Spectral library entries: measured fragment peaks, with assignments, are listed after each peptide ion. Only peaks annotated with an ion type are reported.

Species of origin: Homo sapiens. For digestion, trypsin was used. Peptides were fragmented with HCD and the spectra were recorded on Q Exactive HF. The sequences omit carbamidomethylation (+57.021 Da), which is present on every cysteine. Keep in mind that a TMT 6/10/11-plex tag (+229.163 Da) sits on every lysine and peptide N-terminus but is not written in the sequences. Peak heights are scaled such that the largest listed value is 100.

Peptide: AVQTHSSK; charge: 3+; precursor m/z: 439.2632
110.072 100 Imm-H
207.088 1 internal HS-H2O
211.119 4 internal TH-CO
221.103 1 internal TH-H2O
225.098 3 internal HS
228.134 1 internal VQ
230.170 29 tag ion
239.114 3 internal TH
273.212 8 a1
301.207 28 b1
335.198 3 y4-H2O²⁺
344.203 3 y4²⁺
372.281 10 a2
376.276 12 y1
383.724 2 b5²⁺
400.276 40 b2
418.235 1 b6-H2O²⁺
433.259 2 p-H2O³⁺
445.297 1 y2-H2O
463.308 23 y2
500.339 8 a3
528.335 46 b3
532.330 3 y3-H2O
550.340 49 y3
601.387 9 a4
611.372 12 b4-H2O
612.355 1 b4-NH3
629.382 17 b4
669.388 2 y4-H2O
687.399 6 y4
788.446 2 y5
Match probability: 0.99

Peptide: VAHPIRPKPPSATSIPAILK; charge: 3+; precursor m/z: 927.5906
110.072 17 Imm-H
141.102 8 internal PA-CO
169.097 20 internal PA
230.170 100 tag ion
282.181 13 internal IPA
301.244 24 a1
329.238 31 b1
372.281 9 a2
376.276 55 y1
395.266 7 internal IPAI
400.276 44 b2
489.360 40 y2
509.339 19 a3
537.335 35 b3
602.444 19 y3
670.932 3 b8-NH3²⁺
673.480 10 y4
679.445 5 b8²⁺
679.946 8 b8²⁺ 13C
747.469 3 b5
770.533 70 y5
820.016 4 b11²⁺
883.616 4 y6
886.543 4 b6-NH3
897.050 11 b13-H2O²⁺
903.574 6 b6
906.056 8 b13²⁺
921.914 7 p-NH3³⁺
940.570 23 b14-H2O²⁺
949.573 19 b14²⁺
970.648 5 y7
1006.115 4 b15²⁺
1090.159 6 b17²⁺
1090.662 9 b17²⁺ 13C
1122.713 8 y17²⁺
1329.888 3 a8
1330.891 4 a8 13C
1357.881 5 b8
1423.871 8 y12
1878.174 3 y14
Match probability: 0.99